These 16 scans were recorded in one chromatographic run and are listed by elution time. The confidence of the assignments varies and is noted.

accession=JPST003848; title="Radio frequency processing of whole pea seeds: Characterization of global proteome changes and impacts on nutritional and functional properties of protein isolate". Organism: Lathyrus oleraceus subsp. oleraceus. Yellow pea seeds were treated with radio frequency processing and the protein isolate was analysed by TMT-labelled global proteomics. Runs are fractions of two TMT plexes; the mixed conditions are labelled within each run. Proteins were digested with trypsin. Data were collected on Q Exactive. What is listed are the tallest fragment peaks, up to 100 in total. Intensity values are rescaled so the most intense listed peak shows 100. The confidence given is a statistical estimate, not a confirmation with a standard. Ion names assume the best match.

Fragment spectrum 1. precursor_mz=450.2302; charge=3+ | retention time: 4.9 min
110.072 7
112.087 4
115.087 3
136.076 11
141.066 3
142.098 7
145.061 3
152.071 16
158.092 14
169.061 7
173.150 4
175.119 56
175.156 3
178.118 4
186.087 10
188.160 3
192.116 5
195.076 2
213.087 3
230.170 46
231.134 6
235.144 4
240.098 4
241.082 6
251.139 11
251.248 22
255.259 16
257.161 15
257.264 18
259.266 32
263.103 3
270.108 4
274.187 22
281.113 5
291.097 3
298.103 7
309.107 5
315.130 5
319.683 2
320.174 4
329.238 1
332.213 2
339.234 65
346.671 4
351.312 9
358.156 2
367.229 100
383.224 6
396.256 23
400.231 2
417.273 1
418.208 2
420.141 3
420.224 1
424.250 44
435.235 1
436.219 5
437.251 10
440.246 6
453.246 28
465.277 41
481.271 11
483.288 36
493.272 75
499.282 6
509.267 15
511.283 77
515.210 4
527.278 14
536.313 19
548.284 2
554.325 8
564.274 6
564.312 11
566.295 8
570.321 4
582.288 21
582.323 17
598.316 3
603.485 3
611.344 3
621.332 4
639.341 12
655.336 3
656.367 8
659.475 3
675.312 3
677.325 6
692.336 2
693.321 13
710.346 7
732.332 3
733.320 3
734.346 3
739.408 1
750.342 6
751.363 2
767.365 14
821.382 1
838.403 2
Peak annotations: no ion series assigned
Match: no peptide assigned

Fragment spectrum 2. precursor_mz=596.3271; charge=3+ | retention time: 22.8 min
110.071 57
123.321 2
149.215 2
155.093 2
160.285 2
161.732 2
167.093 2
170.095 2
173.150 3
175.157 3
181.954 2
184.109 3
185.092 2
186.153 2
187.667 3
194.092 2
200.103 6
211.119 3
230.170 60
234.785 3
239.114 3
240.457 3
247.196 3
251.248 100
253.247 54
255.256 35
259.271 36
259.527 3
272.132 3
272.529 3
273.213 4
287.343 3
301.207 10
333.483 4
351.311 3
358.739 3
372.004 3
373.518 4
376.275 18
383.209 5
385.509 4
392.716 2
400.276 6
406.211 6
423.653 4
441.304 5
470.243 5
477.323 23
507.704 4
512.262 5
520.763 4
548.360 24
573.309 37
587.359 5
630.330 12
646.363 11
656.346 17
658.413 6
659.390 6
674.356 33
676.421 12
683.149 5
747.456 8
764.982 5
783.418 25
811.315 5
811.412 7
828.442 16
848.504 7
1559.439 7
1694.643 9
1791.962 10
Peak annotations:
376.275 y1
477.323 y2
548.360 y3
676.421 y4
747.456 y5
848.504 y6
573.309 b2
674.356 b3
811.412 b4
406.211 b4(2+)
470.243 b5(2+)
520.763 b6(2+)
658.413 y4-H2O
659.390 y4-NH3
656.346 b3-H2O
646.363 a3
783.418 a4
110.071 imm H
230.170 cleaved tag
Match: [TMT6plex]-DK[Succinyl]THQTAQATK[TMT6plex] (0.85); another sequence or form (0.15)
Mass error: -1.8 ppm
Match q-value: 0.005

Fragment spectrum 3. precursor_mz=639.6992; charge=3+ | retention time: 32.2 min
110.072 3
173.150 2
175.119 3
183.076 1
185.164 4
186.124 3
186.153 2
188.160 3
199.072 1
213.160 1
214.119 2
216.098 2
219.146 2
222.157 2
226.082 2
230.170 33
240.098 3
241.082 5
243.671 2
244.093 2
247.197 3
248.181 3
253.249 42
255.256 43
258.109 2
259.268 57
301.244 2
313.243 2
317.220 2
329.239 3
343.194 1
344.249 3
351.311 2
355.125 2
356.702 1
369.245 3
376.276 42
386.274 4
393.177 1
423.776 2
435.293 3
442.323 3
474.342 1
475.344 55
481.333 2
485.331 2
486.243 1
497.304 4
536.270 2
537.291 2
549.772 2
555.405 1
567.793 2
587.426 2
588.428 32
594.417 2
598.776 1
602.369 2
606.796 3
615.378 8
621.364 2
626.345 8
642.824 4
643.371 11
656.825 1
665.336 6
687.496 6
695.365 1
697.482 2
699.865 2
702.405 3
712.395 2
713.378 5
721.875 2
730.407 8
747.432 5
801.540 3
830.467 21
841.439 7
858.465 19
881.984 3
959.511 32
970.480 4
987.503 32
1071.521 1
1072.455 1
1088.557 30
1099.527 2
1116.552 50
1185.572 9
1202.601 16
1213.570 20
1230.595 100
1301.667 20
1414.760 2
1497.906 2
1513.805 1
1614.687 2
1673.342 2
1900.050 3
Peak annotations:
376.276 y1
475.344 y2
588.428 y3
687.496 y4
344.249 y4(2+)
801.540 y5
386.274 b1
643.371 b3
730.407 b4
858.465 b5
987.503 b6
1116.552 b7
1230.595 b8
665.336 b9(2+)
721.875 b10(2+)
1513.805 y11-H2O
497.304 b2-NH3
626.345 b3-NH3
712.395 b4-H2O
713.378 b4-NH3
356.702 b4-H2O(2+)
841.439 b5-NH3
970.480 b6-NH3
1099.527 b7-NH3
549.772 b7-H2O(2+)
1213.570 b8-NH3
606.796 b8-H2O(2+)
656.825 b9-NH3(2+)
615.378 a3
702.405 a4
830.467 a5
959.511 a6
1088.557 a7
1202.601 a8
185.164 VI-CO internal
186.124 NV-CO internal
213.160 VI internal
214.119 NV internal
216.098 SQ internal
226.082 EN-H2O internal
244.093 EN internal
258.109 QQ[Deamidated] internal
230.170 cleaved tag
Match: [TMT6plex]-RQQ[Deamidated]SQEENVIVK[TMT6plex] (0.80); [TMT6plex]-RQ[Deamidated]QSQEENVIVK[TMT6plex] (0.20)
Same sequence; the site is what is uncertain.

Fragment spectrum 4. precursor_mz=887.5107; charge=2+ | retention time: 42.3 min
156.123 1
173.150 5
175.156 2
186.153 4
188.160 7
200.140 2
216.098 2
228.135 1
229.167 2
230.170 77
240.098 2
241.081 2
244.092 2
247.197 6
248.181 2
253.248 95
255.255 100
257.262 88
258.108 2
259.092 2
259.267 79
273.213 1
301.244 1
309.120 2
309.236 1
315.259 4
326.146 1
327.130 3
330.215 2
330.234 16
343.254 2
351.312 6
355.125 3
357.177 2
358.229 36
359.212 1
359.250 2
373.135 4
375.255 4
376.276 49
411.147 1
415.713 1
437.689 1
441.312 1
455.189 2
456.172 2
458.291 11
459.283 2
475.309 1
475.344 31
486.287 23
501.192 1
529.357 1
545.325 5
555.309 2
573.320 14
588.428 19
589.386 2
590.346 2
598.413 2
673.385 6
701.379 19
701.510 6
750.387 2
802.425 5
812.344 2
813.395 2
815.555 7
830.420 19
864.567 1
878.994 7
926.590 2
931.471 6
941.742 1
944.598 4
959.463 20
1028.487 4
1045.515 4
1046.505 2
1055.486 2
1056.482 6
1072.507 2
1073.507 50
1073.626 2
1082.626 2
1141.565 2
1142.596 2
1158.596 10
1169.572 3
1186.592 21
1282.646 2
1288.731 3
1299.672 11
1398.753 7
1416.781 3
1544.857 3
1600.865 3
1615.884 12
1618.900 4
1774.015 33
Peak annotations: no ion series assigned
Match: unidentified

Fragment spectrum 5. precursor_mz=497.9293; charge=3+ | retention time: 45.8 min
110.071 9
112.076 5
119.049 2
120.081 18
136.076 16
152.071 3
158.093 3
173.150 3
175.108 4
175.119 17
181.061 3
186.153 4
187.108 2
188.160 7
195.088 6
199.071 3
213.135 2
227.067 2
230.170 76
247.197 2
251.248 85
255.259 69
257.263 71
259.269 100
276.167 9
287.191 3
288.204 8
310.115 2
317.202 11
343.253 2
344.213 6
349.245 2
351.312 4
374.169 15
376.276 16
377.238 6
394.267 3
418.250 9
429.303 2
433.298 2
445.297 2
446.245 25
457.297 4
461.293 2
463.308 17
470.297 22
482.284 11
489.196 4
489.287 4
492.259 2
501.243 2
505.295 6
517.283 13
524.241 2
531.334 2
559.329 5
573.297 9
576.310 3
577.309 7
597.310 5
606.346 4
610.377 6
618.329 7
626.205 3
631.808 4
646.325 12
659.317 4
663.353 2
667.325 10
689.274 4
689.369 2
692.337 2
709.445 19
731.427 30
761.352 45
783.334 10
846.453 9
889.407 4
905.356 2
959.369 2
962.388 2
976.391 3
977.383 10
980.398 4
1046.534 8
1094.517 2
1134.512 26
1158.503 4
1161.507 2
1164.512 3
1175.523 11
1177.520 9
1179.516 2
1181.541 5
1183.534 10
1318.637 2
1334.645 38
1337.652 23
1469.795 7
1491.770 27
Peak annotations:
376.276 y1
463.308 y2
610.377 y3
709.445 y4
846.453 y5
1046.534 y7
317.202 b1
446.245 b2
517.283 b3
646.325 b4
783.334 b5
445.297 y2-H2O
418.250 a2
489.287 a3
618.329 a4
492.259 p-NH3(3+)
1491.770 p
120.081 imm F
230.170 cleaved tag
Match: [TMT6plex]-SEAEDVFSK[TMT6plex], carrying a sodium ion in place of a proton (+21.982 Da) at an undetermined site (0.90)

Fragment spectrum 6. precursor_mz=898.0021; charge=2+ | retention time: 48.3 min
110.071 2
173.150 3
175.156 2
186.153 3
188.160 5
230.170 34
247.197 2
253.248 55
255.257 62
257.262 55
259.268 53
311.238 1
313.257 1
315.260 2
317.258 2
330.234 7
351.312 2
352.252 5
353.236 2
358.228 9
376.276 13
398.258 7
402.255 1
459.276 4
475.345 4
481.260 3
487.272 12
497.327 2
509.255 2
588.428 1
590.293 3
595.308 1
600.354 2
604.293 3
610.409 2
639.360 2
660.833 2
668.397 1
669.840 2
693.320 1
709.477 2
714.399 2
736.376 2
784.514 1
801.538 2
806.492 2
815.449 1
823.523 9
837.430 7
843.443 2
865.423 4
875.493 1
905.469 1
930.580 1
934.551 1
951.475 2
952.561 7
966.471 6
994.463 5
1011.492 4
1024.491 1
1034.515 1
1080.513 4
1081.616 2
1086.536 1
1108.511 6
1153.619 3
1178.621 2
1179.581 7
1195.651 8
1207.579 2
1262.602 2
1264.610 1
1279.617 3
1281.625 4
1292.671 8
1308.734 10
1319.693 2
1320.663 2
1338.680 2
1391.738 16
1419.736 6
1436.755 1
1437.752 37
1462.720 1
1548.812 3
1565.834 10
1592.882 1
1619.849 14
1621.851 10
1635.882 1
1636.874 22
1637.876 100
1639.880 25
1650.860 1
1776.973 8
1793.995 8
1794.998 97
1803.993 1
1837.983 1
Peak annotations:
376.276 y1
475.345 y2
588.428 y3
801.538 y5
952.561 y6
1081.616 y7
1195.651 y8
1308.734 y9
358.228 b1
487.272 b2
600.354 b3
714.399 b4
843.443 b5
994.463 b6
1108.511 b7
1207.579 b8
1320.663 b9
1419.736 b10
784.514 y5-NH3
934.551 y6-H2O
1178.621 y8-NH3
330.234 a1
459.276 a2
815.449 a5
966.471 a6
1080.513 a7
1179.581 a8
1292.671 a9
1391.738 a10
1794.998 p
230.170 cleaved tag
Match: [TMT6plex]-QEINEENVIVK[TMT6plex] + a sodium ion in place of a proton (+21.982 Da) (site open) (0.75); another sequence or form (0.25)

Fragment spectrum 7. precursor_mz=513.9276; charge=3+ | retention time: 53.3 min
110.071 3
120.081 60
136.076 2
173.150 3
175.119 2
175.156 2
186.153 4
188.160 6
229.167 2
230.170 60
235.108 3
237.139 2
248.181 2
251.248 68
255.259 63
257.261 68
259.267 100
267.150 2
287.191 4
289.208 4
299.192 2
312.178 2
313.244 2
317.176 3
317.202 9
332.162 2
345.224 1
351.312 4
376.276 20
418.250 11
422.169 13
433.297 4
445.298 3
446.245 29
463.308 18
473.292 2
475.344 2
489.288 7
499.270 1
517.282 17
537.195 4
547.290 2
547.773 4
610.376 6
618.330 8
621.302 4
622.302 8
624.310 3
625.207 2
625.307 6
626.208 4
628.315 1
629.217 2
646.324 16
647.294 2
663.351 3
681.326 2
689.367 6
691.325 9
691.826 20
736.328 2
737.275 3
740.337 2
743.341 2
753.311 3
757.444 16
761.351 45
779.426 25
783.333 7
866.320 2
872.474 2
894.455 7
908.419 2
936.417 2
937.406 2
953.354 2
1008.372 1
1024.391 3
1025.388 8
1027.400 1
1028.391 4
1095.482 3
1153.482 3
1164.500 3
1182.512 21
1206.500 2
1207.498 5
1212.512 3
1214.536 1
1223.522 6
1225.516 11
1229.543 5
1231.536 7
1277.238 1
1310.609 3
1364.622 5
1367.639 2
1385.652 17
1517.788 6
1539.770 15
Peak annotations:
376.276 y1
463.308 y2
610.376 y3
757.444 y4
894.455 y5
547.773 y7(2+)
317.202 b1
446.245 b2
517.282 b3
646.324 b4
783.333 b5
1164.500 b8
445.298 y2-H2O
499.270 b3-H2O
628.315 b4-H2O
289.208 a1
418.250 a2
489.288 a3
618.330 a4
1539.770 p
120.081 imm F
230.170 cleaved tag
Match: [TMT6plex]-SEAEDFFSK[TMT6plex] with a sodium ion in place of a proton (+21.982 Da) (unlocalised) (0.90)

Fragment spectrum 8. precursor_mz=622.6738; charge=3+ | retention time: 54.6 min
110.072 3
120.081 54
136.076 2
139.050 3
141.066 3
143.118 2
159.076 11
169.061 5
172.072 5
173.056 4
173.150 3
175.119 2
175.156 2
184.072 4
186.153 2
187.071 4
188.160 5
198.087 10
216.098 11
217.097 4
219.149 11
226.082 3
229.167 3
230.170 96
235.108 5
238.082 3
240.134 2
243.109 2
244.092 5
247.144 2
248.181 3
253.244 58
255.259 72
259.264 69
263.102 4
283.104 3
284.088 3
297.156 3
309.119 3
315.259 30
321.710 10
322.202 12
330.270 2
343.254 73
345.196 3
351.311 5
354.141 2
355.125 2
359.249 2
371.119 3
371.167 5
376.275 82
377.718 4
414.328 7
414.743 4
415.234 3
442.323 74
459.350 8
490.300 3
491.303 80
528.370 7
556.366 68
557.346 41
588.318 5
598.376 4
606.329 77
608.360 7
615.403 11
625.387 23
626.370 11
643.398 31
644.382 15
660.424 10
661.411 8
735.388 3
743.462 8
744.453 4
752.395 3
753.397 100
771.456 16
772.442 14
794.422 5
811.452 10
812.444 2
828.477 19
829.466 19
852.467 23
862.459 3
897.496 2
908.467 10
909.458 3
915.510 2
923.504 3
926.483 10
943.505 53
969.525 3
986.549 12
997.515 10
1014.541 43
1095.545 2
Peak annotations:
376.275 y1
491.303 y2
606.329 y3
753.397 y4
852.467 y5
923.504 y6
1095.545 y8
343.254 b1
442.323 b2
556.366 b3
643.398 b4
771.456 b5
828.477 b6
943.505 b7
1014.541 b8
359.249 y1-NH3
588.318 y3-H2O
735.388 y4-H2O
625.387 b4-H2O
626.370 b4-NH3
811.452 b6-NH3
926.483 b7-NH3
997.515 b8-NH3
315.259 a1
414.328 a2
528.370 a3
615.403 a4
743.462 a5
915.510 a7
986.549 a8
159.076 N[Deamidated]A-CO internal
173.056 GN[Deamidated] internal
187.071 N[Deamidated]A internal
198.087 SQ-H2O internal
216.098 SQ internal
219.149 VF-CO internal
235.108 FD-CO internal
244.092 GN[Deamidated]A internal
247.144 VF internal
263.102 FD internal
120.081 imm F
230.170 cleaved tag
Match: [TMT6plex]-IVNSQGN[Deamidated]AVFDDK[TMT6plex] (0.85); [TMT6plex]-IVNSQ[Deamidated]GNAVFDDK[TMT6plex] (0.10)
Same sequence; the site is what is uncertain.
Mass error: +3.2 ppm
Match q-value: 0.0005
Species: Pisum sativum

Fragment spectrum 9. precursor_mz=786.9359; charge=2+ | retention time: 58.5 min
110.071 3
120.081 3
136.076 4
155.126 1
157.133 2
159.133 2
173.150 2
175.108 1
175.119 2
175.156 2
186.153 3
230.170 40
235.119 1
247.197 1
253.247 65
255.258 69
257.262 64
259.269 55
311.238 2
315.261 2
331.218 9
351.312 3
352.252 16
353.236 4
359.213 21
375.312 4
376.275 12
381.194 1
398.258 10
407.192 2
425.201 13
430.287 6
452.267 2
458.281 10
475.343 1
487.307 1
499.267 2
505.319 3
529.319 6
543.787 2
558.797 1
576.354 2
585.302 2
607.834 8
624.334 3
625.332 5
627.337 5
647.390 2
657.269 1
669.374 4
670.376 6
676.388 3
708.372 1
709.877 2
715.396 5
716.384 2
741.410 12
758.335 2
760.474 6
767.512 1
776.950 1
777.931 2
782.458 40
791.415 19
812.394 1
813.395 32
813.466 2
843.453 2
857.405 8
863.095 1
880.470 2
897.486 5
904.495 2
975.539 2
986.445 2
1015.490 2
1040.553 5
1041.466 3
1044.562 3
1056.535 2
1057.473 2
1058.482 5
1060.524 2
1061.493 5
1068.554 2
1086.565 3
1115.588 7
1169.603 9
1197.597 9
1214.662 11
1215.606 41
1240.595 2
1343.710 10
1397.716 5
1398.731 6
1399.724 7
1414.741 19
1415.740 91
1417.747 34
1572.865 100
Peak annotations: no ion series assigned
Match: no reliable match

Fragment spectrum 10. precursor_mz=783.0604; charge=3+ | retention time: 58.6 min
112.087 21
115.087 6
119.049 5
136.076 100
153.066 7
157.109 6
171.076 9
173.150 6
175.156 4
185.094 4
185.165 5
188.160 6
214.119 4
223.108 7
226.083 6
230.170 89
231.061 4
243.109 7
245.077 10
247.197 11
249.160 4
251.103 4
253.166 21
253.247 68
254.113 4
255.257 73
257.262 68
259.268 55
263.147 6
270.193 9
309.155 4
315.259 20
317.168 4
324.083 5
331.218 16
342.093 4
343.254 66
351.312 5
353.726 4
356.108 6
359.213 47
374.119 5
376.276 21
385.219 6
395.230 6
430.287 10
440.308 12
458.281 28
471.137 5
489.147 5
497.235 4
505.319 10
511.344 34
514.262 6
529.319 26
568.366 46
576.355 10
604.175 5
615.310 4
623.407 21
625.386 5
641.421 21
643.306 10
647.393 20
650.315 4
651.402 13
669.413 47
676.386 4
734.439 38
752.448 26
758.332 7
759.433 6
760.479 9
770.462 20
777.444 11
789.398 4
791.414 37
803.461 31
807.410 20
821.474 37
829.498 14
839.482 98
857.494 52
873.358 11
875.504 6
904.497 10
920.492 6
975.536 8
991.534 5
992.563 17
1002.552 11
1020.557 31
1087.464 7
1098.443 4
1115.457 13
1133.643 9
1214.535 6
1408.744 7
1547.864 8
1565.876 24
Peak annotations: no ion series assigned
Match: no peptide assigned

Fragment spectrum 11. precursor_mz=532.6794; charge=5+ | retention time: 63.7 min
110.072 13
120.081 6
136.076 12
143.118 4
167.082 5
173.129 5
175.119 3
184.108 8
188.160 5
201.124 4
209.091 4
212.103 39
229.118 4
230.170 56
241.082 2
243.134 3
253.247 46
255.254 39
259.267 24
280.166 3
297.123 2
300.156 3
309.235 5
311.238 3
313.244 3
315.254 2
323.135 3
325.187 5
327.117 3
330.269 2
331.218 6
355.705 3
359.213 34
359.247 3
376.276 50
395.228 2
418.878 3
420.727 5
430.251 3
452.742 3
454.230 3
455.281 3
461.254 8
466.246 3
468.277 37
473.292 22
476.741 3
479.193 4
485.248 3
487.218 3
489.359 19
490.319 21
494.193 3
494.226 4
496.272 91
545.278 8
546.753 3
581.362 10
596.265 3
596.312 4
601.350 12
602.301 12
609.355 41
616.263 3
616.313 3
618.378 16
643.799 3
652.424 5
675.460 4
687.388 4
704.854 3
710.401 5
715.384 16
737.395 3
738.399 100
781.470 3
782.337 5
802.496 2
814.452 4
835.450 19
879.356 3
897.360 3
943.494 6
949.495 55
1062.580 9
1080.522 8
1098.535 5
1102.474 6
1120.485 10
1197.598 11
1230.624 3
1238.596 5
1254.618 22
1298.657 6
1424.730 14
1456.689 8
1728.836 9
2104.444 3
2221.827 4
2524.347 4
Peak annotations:
376.276 y1
490.319 y2
618.378 y3
802.496 y5
1098.535 y7
1197.598 y8
1298.657 y9
359.213 b1
496.272 b2
609.355 b3
738.399 b4
835.450 b5
949.495 b6
1062.580 b7
596.312 b8(2+)
1728.836 b13
359.247 y1-NH3
473.292 y2-NH3
601.350 y3-NH3
1080.522 y7-H2O
466.246 b6-H2O(2+)
1230.624 b9-H2O
616.313 b9-NH3(2+)
331.218 a1
468.277 a2
581.362 a3
710.401 a4
173.129 TV-CO internal
184.108 PN-CO internal
201.124 TV internal
212.103 PN internal
243.134 LE internal
300.156 LEG internal
325.187 PNL internal
454.230 LEPN internal
110.072 imm H
230.170 cleaved tag
Match: [TMT6plex]-EHLEPNLEGLTVEEAIQNK[TMT6plex] plus a calcium ion in place of two protons (+37.947 Da), site not determined (0.90)

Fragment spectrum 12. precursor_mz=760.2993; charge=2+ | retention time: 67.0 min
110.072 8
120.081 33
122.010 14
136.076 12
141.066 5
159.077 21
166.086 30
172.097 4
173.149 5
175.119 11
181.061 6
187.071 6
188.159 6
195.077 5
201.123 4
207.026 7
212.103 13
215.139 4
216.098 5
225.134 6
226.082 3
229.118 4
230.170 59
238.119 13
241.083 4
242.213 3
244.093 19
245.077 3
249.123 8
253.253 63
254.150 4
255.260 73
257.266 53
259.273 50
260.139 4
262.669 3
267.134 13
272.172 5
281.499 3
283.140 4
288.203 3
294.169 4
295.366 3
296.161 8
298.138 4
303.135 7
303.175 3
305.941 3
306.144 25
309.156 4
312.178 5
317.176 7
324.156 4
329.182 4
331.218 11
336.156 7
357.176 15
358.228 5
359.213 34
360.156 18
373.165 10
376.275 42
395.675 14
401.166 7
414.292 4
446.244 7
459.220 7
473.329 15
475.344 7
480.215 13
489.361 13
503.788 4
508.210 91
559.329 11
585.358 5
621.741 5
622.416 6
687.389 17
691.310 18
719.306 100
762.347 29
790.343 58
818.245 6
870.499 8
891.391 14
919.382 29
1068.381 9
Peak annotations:
166.086 y1
267.134 y2
324.156 y3
359.213 b1
508.210 b2
719.306 b4
790.343 b5
919.382 b6
1068.381 b7
249.123 y2-H2O
306.144 y3-H2O
331.218 a1
480.215 a2
691.310 a4
762.347 a5
891.391 a6
283.140 PNA internal
120.081 imm F
230.170 cleaved tag
Match: [+229.1629]-EC[+45.9877]PNAEC[+45.9877]GAGTF (0.90)

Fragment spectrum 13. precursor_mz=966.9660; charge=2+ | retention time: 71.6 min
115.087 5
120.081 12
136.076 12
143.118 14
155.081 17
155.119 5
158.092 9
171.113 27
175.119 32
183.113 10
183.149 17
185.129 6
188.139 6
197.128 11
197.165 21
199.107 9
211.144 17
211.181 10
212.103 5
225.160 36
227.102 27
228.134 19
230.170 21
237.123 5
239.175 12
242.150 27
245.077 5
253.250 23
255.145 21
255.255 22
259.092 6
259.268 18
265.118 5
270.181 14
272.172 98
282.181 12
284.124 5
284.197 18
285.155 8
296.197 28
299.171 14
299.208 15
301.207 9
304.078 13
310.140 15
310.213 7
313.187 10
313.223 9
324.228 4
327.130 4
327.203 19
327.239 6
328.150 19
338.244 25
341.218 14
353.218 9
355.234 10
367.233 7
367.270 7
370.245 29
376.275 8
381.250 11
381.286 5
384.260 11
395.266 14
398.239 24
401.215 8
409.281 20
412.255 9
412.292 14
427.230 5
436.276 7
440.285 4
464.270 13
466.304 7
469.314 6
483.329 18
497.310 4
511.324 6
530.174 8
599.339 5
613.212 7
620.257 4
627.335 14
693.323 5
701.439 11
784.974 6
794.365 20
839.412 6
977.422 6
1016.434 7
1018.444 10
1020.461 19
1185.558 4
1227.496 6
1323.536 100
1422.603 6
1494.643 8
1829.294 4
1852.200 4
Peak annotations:
175.119 y1
272.172 y2
401.215 y3
693.323 y5
794.365 y6
1020.461 y8
1323.536 y11
1422.603 y12
270.181 b3
327.203 b4
440.285 b5
511.324 b6
158.092 y1-NH3
255.145 y2-NH3
299.208 a4
412.292 a5
483.329 a6
242.150 GLA internal
284.197 LGL internal
304.078 PGC[+45.9877] internal
310.140 PET-H2O internal
328.150 PET internal
341.218 GLAV internal
355.234 LGLA internal
381.250 LAVP internal
530.174 PGC[+45.9877]PE internal
620.257 PETYE internal
136.076 imm Y
Match: GVLGLAVPGC[+45.9877]PETYEEPR (0.90)

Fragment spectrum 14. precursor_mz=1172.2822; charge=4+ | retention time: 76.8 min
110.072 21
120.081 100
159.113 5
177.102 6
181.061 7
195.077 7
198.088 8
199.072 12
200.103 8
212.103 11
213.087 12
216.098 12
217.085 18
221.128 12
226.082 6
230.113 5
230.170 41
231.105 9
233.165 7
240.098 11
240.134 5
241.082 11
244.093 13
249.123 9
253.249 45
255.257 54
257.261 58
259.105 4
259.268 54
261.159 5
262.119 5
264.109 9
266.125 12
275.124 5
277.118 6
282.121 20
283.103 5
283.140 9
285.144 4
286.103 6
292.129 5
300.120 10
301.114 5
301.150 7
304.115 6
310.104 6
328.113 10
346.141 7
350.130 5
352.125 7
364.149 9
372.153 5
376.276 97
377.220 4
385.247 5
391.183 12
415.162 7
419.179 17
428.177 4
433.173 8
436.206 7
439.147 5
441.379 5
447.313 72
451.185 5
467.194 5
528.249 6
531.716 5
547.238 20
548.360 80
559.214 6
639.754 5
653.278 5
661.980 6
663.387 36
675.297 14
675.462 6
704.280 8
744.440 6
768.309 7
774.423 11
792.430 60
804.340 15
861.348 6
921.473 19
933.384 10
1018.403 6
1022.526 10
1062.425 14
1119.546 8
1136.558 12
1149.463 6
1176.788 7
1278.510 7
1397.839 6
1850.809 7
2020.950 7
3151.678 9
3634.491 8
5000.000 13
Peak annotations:
376.276 y1
447.313 y2
548.360 y3
663.387 y4
792.430 y5
921.473 y6
1022.526 y7
1136.558 y8
282.121 b3
419.179 b4
547.238 b5
675.297 b6
804.340 b7
933.384 b8
467.194 b8(2+)
1062.425 b9
531.716 b9(2+)
1149.463 b10
1278.510 b11
639.754 b11(2+)
704.280 b12(2+)
768.309 b13(2+)
774.423 y5-H2O
1119.546 y8-NH3
264.109 b3-H2O
391.183 a4
198.088 NT-H2O internal
200.103 AQ internal
212.103 QT-H2O internal
216.098 NT internal
221.128 TF-CO internal
226.082 NE-H2O internal
230.113 QT internal
233.165 FL-CO internal
244.093 NE internal
249.123 TF internal
259.105 GNS internal
261.159 FL internal
262.119 FN internal
266.125 HQ internal
275.124 HH internal
277.118 EF internal
283.103 NEG-H2O internal
283.140 NSV-H2O internal
286.103 SSE-H2O internal
292.129 SGF internal
301.114 NEG internal
301.150 NSV internal
304.115 SSE internal
346.141 SEF-H2O internal
364.149 SEF internal
372.153 EQN internal
451.185 FSSE internal
110.072 imm H
120.081 imm F
230.170 cleaved tag
Match: SGHHQQEEESEEQNEGNSVLSGFSSEFLAQTFNTEEDTAK[TMT6plex] (0.90)
Mass error: +5.2 ppm
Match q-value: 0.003

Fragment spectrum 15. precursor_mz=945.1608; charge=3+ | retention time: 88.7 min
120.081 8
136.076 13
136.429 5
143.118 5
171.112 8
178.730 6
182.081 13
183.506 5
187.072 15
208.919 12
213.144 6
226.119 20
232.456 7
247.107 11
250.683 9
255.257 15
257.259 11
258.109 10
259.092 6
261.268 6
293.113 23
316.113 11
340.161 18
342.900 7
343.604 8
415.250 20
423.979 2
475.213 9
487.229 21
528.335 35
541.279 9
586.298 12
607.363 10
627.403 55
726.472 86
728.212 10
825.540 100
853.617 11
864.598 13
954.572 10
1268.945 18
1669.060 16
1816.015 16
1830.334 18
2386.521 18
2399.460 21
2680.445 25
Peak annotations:
182.081 y1
415.250 b2
528.335 b3
627.403 b4
726.472 b5
825.540 b6
293.113 y2-H2O
143.118 VA-CO internal
171.112 VA internal
187.072 GE internal
226.119 PQ internal
258.109 EQ internal
259.092 EE internal
316.113 GEE internal
340.161 PQN internal
487.229 PQNF internal
586.298 PQNFV internal
120.081 imm F
136.076 imm Y
Match: [TMT6plex]-GQLVVVPQNFVVAEQAGEEEGLEY (0.90)
Mass error: +7.8 ppm
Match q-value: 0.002

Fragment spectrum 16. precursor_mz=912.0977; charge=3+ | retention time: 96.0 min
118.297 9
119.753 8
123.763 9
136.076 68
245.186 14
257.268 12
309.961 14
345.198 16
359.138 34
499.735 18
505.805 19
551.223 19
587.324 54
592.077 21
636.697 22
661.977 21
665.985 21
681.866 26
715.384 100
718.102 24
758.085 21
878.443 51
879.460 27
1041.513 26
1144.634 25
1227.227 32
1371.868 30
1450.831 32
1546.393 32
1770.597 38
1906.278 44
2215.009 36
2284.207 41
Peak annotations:
245.186 y2
345.198 b1
587.324 b3
715.384 b4
878.443 b5
1041.513 b6
136.076 imm Y
Match: [TMT6plex]-DIEQYYSTQIDEM[Oxidation]PMNIGDLI selected as M+1 (0.30); [TMT6plex]-DIEQYYSTQIDEM[Oxidation]PMN[Deamidated]IGDLI (0.30); [TMT6plex]-DIEQYYSTQIDEMPM[Oxidation]NIGDLI selected as M+1 (0.15); [TMT6plex]-DIEQYYSTQIDEMP[Oxidation]MNIGDLI selected as M+1 (0.05); another sequence or form (0.20)